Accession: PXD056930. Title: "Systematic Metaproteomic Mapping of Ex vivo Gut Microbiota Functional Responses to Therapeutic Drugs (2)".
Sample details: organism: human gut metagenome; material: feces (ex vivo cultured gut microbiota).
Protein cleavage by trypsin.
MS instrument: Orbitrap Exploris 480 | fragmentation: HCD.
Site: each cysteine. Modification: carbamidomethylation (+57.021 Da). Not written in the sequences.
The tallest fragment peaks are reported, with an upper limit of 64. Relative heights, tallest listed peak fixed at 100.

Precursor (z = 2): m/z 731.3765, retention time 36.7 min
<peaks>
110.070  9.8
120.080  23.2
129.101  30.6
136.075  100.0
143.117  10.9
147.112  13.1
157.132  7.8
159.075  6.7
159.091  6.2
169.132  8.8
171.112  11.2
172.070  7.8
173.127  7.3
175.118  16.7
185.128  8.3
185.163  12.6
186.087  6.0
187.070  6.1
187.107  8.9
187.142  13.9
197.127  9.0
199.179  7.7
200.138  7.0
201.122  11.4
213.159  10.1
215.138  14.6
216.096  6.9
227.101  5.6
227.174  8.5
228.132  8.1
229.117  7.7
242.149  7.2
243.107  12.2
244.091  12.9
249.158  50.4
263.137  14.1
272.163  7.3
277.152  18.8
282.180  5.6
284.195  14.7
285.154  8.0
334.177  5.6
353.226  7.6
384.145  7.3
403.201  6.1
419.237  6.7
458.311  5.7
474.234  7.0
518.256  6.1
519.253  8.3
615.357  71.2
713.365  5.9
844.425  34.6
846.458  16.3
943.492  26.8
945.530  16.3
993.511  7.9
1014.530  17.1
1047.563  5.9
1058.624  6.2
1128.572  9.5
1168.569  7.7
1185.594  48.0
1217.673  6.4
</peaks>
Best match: YLGNAVNDPVRPF (confidence 99%)
Modifications: none
Molecular formula: C67H100N18O19
Calculated monoisotopic mass: 1460.7412 Da
Error: -1.9 ppm
Explained intensity: 58%
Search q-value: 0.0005
Neutral mass: 1460.738 Da
Cleavage: one end was not made by the enzyme
Order taken from the database: Y1-L2, N7-D8, P9-V10, P12-F13
Assigned peaks:
immonium Y	136.075
y5	615.357
a2	249.158
y11	1185.594
y7	844.425
y8	943.492
immonium F	120.080
b2	277.152
y9	1014.530
y2	263.137
internal-GNA	243.107
internal-LG	171.112
internal-LG-CO	143.117
y10	1128.572
internal-PV	197.127
internal-PV-CO	169.132
b5	519.253
internal-LGN	285.154
internal-GN	172.070
y11-NH3	1168.569
internal-PVR	353.226
y3	419.237
internal-NA	186.087
b3	334.177